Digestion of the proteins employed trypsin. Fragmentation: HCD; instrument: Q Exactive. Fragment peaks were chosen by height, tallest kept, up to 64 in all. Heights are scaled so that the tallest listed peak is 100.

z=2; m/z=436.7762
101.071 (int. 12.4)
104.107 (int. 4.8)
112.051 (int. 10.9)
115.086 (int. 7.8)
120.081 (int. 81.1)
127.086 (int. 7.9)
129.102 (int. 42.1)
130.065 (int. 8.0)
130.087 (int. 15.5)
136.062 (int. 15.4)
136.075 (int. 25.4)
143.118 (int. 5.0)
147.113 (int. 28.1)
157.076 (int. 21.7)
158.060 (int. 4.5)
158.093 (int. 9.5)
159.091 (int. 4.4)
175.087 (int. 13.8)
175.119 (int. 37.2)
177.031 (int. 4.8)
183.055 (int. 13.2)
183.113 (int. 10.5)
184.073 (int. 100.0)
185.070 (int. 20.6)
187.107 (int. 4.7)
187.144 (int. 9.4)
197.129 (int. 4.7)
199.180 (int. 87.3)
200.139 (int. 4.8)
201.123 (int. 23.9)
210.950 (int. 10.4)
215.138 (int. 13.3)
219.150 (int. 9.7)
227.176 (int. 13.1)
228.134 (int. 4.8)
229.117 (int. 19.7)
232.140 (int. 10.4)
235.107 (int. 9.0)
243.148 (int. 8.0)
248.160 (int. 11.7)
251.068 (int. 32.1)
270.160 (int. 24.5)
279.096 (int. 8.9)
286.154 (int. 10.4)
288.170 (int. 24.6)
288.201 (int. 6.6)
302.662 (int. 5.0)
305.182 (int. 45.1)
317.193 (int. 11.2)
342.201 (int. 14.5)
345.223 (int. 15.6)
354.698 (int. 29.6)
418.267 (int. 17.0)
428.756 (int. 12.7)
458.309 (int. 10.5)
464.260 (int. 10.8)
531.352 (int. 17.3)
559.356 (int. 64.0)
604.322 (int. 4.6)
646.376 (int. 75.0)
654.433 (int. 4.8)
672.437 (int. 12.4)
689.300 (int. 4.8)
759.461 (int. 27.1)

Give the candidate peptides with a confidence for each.
LLDLLGTK, probability 0.99

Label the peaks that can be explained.
129.102 is y1-H2O, 130.087 is y1-NH3, 147.113 is y1, 199.180 is a2, 201.123 is y4-NH3++, 227.176 is b2, 248.160 is y2, 305.182 is y3, 342.201 is b3, 418.267 is y4, 531.352 is y5, 646.376 is y6, 759.461 is y7

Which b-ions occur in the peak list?
b2 and b3.

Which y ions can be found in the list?
y1, y2, y3, y4, y5, y6 and y7.